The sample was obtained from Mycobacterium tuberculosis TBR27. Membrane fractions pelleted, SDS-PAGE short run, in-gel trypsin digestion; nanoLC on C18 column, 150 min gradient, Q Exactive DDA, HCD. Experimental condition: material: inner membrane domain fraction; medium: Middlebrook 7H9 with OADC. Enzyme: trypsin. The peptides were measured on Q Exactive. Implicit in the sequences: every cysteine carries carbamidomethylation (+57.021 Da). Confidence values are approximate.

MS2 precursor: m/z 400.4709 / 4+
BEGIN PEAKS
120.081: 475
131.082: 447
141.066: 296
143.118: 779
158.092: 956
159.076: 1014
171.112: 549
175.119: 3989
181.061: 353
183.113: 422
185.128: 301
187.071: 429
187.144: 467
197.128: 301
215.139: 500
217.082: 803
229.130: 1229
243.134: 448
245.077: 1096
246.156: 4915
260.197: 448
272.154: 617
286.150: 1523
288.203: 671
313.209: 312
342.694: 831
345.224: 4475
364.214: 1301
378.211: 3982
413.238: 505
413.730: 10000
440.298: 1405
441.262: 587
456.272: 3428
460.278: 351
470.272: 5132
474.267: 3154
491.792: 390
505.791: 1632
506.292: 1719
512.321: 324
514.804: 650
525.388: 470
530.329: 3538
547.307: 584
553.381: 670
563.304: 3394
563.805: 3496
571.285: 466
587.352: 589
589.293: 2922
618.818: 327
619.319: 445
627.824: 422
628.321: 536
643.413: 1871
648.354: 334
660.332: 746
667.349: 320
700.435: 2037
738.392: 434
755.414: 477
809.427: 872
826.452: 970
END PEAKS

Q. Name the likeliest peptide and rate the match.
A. RREELAALADEVAR
Chance of being right: 99%

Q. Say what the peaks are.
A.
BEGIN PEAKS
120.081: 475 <n/a>
131.082: 447 <n/a>
141.066: 296 <n/a>
143.118: 779 <int VA-CO>
158.092: 956 <y1-NH3>
159.076: 1014 <int AD-CO>
171.112: 549 <int VA>
175.119: 3989 <y1>
181.061: 353 <n/a>
183.113: 422 <n/a>
185.128: 301 <int LA>
187.071: 429 <int AD>
187.144: 467 <n/a>
197.128: 301 <n/a>
215.139: 500 <int EL-CO>
217.082: 803 <int DE-CO>
229.130: 1229 <y2-NH3>
243.134: 448 <int EL>
245.077: 1096 <int DE>
246.156: 4915 <y2>
260.197: 448 <n/a>
272.154: 617 <n/a>
286.150: 1523 <b4 2+>
288.203: 671 <n/a>
313.209: 312 <b2>
342.694: 831 <b5 2+>
345.224: 4475 <y3>
364.214: 1301 <n/a>
378.211: 3982 <b6 2+>
413.238: 505 <n/a>
413.730: 10000 <b7 2+>
440.298: 1405 <n/a>
441.262: 587 <n/a>
456.272: 3428 <n/a>
460.278: 351 <n/a>
470.272: 5132 <b8 2+>
474.267: 3154 <y4>
491.792: 390 <n/a>
505.791: 1632 <b9 2+>
506.292: 1719 <b9 2+ isotope>
512.321: 324 <n/a>
514.804: 650 <n/a>
525.388: 470 <n/a>
530.329: 3538 <n/a>
547.307: 584 <n/a>
553.381: 670 <n/a>
563.304: 3394 <b10 2+>
563.805: 3496 <b10 2+ isotope>
571.285: 466 <n/a>
587.352: 589 <n/a>
589.293: 2922 <y5>
618.818: 327 <b11-H2O 2+>
619.319: 445 <b11-H2O 2+ isotope>
627.824: 422 <b11 2+>
628.321: 536 <b11 2+ isotope>
643.413: 1871 <n/a>
648.354: 334 <n/a>
660.332: 746 <y6>
667.349: 320 <b5-NH3>
700.435: 2037 <n/a>
738.392: 434 <b6-NH3>
755.414: 477 <b6>
809.427: 872 <b7-NH3>
826.452: 970 <b7>
END PEAKS